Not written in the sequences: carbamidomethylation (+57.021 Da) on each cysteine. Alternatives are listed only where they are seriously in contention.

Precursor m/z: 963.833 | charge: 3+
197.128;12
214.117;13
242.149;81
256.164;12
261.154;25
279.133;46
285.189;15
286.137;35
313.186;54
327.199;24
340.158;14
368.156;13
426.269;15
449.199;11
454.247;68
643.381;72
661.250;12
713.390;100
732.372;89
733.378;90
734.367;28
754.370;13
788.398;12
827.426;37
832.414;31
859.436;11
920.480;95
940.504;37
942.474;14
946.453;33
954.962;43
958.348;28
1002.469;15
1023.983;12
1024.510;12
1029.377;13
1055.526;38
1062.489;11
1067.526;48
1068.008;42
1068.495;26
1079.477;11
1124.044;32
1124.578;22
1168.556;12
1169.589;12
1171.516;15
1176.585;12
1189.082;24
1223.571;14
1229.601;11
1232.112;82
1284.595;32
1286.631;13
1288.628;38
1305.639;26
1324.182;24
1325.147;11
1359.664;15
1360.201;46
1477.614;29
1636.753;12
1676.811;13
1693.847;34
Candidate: AVAALSEISESHPNSNLLDLNPQNINK with an M+1 precursor
Confidence in the match: 0.80
Peak labels: y2 at 261.154, y6 at 713.390, y7 at 827.426, y8 at 940.504, y9 at 1055.526, y15 at 1693.847, y19++ at 1067.526, y20++ at 1124.044, y22++ at 1232.112, y23++ at 1288.628, y24++ at 1324.182, y25++ at 1359.664, b3 at 242.149, b4 at 313.186, b5 at 426.269, y13-NH3++ at 733.378, y22-NH3++ at 1223.571, b25-H2O++ at 1305.639, a4 at 285.189, internal AAL at 256.164, internal NPQ at 340.158

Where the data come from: The sample is from Homo sapiens. Sample conditions: material: cell lysate tryptic digest; method: 1D RP UHPLC-MS/MS, 360 min gradient. The peptide ions were fragmented by HCD.